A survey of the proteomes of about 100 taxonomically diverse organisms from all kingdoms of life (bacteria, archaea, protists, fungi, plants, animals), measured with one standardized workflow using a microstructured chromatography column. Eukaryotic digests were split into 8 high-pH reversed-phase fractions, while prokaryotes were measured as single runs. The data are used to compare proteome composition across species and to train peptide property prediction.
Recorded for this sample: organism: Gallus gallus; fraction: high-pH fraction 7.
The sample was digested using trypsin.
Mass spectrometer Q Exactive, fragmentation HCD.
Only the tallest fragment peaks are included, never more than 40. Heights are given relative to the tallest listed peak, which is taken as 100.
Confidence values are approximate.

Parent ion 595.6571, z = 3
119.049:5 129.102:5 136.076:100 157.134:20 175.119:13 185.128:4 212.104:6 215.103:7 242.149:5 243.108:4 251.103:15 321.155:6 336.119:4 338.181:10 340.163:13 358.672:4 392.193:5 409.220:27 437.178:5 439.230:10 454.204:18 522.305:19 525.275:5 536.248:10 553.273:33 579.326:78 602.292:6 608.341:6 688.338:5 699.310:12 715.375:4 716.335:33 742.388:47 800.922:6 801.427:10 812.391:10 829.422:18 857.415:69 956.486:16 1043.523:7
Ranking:
  AIGVDNPAAK[+57.0215]VLVDMSK (confidence 30%)
Labelled peaks: 129.102 y1-H2O, 157.134 a2, 185.128 b2, 242.149 b3, 608.341 y11++, 800.922 y15++, 801.427 y15++ iso1